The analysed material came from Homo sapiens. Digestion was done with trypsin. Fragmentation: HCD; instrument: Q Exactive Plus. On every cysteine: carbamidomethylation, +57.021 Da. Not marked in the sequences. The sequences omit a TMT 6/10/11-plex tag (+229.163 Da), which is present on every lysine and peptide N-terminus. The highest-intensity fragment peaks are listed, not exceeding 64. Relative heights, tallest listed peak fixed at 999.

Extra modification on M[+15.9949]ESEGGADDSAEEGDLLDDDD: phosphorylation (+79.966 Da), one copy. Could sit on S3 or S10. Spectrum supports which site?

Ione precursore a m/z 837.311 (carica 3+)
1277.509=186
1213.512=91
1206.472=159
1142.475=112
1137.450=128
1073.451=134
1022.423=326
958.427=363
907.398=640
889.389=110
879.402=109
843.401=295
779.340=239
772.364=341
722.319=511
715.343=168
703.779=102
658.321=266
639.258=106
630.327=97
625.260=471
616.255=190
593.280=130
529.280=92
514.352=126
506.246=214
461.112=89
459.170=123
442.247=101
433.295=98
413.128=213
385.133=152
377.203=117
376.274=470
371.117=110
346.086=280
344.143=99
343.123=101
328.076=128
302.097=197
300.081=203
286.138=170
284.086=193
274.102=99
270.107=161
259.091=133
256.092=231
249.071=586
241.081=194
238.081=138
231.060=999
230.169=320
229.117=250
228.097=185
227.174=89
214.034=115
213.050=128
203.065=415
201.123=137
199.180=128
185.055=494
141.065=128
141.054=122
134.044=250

The site of modification is S10; the peptide is M[+15.9949]ESEGGADDS[+79.9663]AEEGDLLDDDD. Localization to S10 is in line with b4 at 722.319, b7 at 907.398 and b8 at 1022.423; localization to S3 is not.

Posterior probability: 99%
Identified fragments: 134.044: y1, 230.169: whole tag, 231.060: y2-18, 249.071: y2, 256.092: int. SEG-18, 274.102: int. SEG, 286.138: int. GDL, 302.097: int. ADD, 344.143: int. LDD, 346.086: y3-18, 377.203: b1, 442.247: b2-64, 459.170: int. LDDD, 461.112: y4-18, 506.246: b2, 529.280: b3-64, 593.280: b3, 658.321: b4-64, 715.343: b5-64, 722.319: b4, 772.364: b6-64, 779.340: b5, 843.401: b7-64, 879.402: a7, 889.389: b7-18, 907.398: b7, 958.427: b8-64, 1022.423: b8, 1073.451: b9-64, 1137.450: b9, 1277.509: b11-98